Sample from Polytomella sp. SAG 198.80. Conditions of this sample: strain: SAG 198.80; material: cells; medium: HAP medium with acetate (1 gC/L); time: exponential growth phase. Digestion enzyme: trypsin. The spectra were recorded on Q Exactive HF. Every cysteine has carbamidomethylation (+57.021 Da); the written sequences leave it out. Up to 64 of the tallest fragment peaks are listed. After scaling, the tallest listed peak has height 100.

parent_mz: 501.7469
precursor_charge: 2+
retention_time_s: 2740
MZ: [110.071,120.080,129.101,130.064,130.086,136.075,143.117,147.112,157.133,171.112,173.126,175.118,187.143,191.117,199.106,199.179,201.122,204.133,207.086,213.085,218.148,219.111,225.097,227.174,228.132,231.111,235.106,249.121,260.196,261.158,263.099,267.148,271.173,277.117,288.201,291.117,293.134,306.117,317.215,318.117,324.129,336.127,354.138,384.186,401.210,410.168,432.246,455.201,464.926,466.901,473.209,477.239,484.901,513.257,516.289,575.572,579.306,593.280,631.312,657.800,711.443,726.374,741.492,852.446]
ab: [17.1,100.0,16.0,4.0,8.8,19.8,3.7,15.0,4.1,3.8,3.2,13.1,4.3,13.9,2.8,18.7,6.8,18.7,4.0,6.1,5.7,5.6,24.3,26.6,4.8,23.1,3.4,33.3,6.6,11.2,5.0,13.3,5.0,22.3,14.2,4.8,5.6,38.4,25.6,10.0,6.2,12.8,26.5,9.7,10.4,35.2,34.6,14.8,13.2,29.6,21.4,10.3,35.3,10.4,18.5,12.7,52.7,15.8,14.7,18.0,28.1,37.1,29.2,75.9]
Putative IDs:
1. EFFFDLGK (prob. 99%)
Mass error: -6.6 ppm
Share of listed intensity explained: 35%
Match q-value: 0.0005
Protein match: Cytochrome P450 (PPAR00522_LOCUS15982, A0A7S0VC43)
Residues: 553-560
Residues the ladder does not order: E1-F2
Fragment assignments: [(147.11, "y1"), (204.13, "y2"), (317.22, "y3"), (432.25, "y4"), (579.31, "y5"), (726.37, "y6"), (277.12, "b2"), (129.10, "y1-H2O"), (130.09, "y1-NH3"), (249.12, "a2"), (410.17, "internal FFD"), (120.08, "immonium F")]